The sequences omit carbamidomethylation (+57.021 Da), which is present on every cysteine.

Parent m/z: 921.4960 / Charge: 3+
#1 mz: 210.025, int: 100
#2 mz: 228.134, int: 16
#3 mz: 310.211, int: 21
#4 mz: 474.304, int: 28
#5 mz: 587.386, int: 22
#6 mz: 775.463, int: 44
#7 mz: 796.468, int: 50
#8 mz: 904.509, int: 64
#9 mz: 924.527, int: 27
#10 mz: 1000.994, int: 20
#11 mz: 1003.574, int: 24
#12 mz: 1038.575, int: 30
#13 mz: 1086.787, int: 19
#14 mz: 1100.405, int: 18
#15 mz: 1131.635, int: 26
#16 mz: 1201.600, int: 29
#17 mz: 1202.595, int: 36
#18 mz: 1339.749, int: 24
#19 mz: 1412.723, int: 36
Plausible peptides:
* ARVEQLVQNLTSYEQVESTLSVLR: 0.90
Mods: none; Calculated mass: 2761.4610 Da; Precursor mass error: +1.9 ppm; Matched intensity: 52%; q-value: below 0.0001; Observed mass: 2761.466 Da
Annotated peaks: 474.304: y4, 587.386: y5, 775.463: y7, 904.509: y8, 1003.574: y9, 1131.635: y10, 796.468: b7, 924.527: b8, 1038.575: b9, 228.134: VQ internal

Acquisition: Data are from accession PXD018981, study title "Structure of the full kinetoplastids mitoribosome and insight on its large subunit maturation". Organisms in this study: Leishmania tarentolae and Trypanosoma cruzi cruzi. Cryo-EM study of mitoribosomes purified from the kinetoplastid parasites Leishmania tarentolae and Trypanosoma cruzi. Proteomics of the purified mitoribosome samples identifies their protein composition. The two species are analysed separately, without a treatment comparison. Protein cleavage by trypsin. Run on Q Exactive.